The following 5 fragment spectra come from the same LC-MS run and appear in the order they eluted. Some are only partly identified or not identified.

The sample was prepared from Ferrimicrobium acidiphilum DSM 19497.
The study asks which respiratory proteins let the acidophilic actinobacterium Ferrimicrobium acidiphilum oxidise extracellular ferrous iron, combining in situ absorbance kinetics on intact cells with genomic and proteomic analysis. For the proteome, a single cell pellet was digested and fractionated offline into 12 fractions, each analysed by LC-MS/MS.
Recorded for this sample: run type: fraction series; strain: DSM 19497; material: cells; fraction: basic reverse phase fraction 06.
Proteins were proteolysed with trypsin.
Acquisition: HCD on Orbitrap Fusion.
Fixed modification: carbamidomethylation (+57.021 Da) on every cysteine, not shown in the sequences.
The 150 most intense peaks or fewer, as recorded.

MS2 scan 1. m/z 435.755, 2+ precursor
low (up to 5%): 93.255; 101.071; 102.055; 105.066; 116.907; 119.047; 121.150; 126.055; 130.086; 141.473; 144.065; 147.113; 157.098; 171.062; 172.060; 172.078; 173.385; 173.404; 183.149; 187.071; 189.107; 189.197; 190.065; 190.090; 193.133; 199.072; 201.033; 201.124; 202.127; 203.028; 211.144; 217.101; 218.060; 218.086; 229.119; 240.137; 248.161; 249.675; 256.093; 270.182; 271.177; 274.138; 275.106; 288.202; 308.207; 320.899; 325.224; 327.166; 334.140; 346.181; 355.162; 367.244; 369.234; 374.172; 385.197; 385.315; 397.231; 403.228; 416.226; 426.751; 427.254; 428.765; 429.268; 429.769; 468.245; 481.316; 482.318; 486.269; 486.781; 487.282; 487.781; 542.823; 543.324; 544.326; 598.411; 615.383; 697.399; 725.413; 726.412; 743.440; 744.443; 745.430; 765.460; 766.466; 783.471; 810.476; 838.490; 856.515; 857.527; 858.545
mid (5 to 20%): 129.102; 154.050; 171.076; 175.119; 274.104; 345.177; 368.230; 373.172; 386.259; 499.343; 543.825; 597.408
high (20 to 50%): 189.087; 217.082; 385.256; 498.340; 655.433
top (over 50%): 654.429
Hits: {"SEGVIPLR": "99%"}
Molecular formula: C38H67N11O12; Calculated monoisotopic mass: 869.4971 Da; Intensity explained: 79%
Annotated peaks: [(102.055, "immonium E"), (129.102, "int(GV-28)"), (157.098, "int(GV)"), (175.119, "y1"), (183.149, "int(IP-28)"), (187.071, "int(EG)"), (189.087, "a2"), (199.072, "b2-18"), (211.144, "int(IP)"), (217.082, "b2"), (218.086, "b2 13C"), (249.675, "y4^2"), (256.093, "b3-18"), (270.182, "int(GVI)"), (271.177, "y2-17"), (274.104, "b3"), (275.106, "b3 13C"), (288.202, "y2"), (345.177, "a4"), (346.181, "a4 13C"), (355.162, "b4-18"), (367.244, "y3-18"), (368.230, "y3-17"), (369.234, "y3-17 13C"), (373.172, "b4"), (374.172, "b4 13C"), (385.256, "y3"), (386.259, "y3 13C"), (426.751, "parent-18^2"), (427.254, "parent-18^2 13C"), (468.245, "b5-18"), (481.316, "y4-17"), (482.318, "y4-17 13C"), (498.340, "y4"), (499.343, "y4 13C"), (597.408, "y5"), (598.411, "y5 13C"), (654.429, "y6"), (655.433, "y6 13C"), (765.460, "y7-18"), (766.466, "y7-18 13C"), (783.471, "y7")]

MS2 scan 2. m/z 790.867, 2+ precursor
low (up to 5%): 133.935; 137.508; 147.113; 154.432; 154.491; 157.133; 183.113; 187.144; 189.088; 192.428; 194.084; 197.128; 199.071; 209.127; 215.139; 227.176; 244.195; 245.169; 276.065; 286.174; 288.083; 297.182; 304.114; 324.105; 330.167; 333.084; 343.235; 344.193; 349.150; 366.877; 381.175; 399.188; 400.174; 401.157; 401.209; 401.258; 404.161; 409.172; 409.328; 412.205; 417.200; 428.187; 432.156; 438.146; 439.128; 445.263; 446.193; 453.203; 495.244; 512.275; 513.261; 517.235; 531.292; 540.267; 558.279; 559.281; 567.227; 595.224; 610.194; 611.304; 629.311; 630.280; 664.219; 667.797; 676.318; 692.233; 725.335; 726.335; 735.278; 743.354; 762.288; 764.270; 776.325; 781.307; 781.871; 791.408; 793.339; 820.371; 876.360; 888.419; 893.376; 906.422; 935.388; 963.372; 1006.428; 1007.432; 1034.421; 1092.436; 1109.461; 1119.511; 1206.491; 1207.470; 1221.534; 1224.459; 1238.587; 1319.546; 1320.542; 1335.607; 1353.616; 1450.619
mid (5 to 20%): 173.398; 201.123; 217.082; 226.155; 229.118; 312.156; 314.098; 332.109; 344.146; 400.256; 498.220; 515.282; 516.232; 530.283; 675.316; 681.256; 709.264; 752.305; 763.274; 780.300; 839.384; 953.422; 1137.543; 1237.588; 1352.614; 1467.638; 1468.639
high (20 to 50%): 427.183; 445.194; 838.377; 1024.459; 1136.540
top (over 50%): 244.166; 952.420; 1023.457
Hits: {"IDDTLANYCDGVPK": "99%"}
Molecular formula: C67H105N17O25S; Calculated monoisotopic mass: 1579.7188 Da; Intensity explained: 77%
Annotated peaks: [(147.113, "y1"), (187.144, "int(TL-28)"), (189.088, "int(DT-28)"), (197.128, "int(VP)"), (199.071, "int(DT-18)"), (201.123, "a2"), (215.139, "int(TL)"), (217.082, "int(DT)"), (226.155, "y2-18"), (229.118, "b2"), (244.166, "y2"), (245.169, "y2 13C"), (276.065, "int(CD)"), (286.174, "int(TLA)"), (312.156, "int(DTL-18)"), (314.098, "int(DDT-18)"), (330.167, "int(DTL)"), (332.109, "int(DDT)"), (333.084, "int(CDG)"), (343.235, "y3"), (344.146, "b3"), (349.150, "int(ANY)"), (400.256, "y4"), (401.258, "y4 13C"), (417.200, "a4"), (427.183, "b4-18"), (428.187, "b4-18 13C"), (432.156, "int(CDGV)"), (438.146, "int(NYC)"), (439.128, "int(YCD)"), (445.194, "b4"), (446.193, "b4 13C"), (515.282, "y5"), (530.283, "a5"), (540.267, "b5-18"), (558.279, "b5"), (559.281, "b5 13C"), (611.304, "b6-18"), (629.311, "b6"), (675.316, "y6"), (676.318, "y6 13C"), (726.335, "b7-17"), (743.354, "b7"), (820.371, "y7-18"), (838.377, "y7"), (839.384, "y7 13C"), (906.422, "b8"), (935.388, "y8-17"), (952.420, "y8"), (953.422, "y8 13C"), (1006.428, "y9-17"), (1007.432, "y9-17 13C"), (1023.457, "y9"), (1024.459, "y9 13C"), (1119.511, "y10-17"), (1136.540, "y10"), (1137.543, "y10 13C"), (1237.588, "y11"), (1238.587, "y11 13C"), (1320.542, "b12-17"), (1352.614, "y12"), (1353.616, "y12 13C"), (1450.619, "y13-17"), (1467.638, "y13"), (1468.639, "y13 13C")]

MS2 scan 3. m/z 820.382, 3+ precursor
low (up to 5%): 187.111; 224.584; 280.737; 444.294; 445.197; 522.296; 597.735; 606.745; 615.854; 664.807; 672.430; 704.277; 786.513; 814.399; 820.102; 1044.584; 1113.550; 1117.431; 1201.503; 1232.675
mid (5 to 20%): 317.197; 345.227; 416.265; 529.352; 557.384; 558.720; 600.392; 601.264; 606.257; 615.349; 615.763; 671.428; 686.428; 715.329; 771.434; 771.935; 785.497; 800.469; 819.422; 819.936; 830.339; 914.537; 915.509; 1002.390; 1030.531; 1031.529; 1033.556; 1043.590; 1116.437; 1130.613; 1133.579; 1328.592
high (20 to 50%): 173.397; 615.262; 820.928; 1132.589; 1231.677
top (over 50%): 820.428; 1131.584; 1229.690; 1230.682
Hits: {"MHASVSGCGDNLVTDDEAAIVAAR": "99%"}
Molecular formula: C99H163N31O38S2; Calculated monoisotopic mass: 2458.1217 Da; Intensity explained: 37%
Annotated peaks: [(187.111, "int(SV)"), (317.197, "y3"), (416.265, "y4"), (529.352, "y5"), (558.720, "b11^2"), (600.392, "y6"), (606.257, "b12-18^2"), (606.745, "b12-17^2"), (615.262, "b12^2"), (615.763, "b12^2 13C"), (664.807, "b13^2"), (671.428, "y7"), (672.430, "y7 13C"), (715.329, "b14^2"), (800.469, "y8"), (814.399, "parent-18^3"), (830.339, "b8"), (915.509, "y9"), (1002.390, "b10"), (1030.531, "y10"), (1031.529, "y10 13C"), (1116.437, "b11"), (1117.431, "b11 13C"), (1131.584, "y11"), (1132.589, "y11 13C"), (1328.592, "b13")]

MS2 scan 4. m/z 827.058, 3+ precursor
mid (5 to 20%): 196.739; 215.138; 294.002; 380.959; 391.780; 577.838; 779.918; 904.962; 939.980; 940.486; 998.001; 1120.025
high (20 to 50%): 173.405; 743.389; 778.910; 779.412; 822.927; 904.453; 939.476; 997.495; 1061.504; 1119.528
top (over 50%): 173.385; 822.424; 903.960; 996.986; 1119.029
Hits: {"ELDEDAYSASEDLGINLSRPER": "90%"}
Molecular formula: C103H163N29O42; Calculated monoisotopic mass: 2478.1510 Da; Intensity explained: 77%
Annotated peaks: [(215.138, "a2"), (577.838, "y10^2"), (743.389, "y13^2"), (778.910, "y14^2"), (779.412, "y14^2 13C"), (779.918, "y14^2 13C2"), (822.424, "y15^2"), (822.927, "y15^2 13C"), (903.960, "y16^2"), (939.476, "y17^2"), (939.980, "y17^2 13C"), (940.486, "y17^2 13C2"), (996.986, "y18^2"), (997.495, "y18^2 13C"), (998.001, "y18^2 13C2"), (1061.504, "y19^2"), (1119.029, "y20^2"), (1119.528, "y20^2 13C"), (1120.025, "y20^2 13C2")]

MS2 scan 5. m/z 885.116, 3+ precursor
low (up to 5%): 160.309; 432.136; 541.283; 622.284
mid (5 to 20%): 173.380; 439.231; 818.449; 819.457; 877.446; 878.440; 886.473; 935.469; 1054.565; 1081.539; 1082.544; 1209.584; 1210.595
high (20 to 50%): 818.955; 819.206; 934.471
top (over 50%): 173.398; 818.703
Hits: {"LAEAGVTWILENFGAFGPDFETIR": "60%"}
Annotated peaks: [(439.231, "y7^2"), (877.446, "y7"), (934.471, "y8"), (935.469, "y8 13C"), (1081.539, "y9"), (1082.544, "y9 13C"), (1209.584, "y11"), (1210.595, "y11 13C")]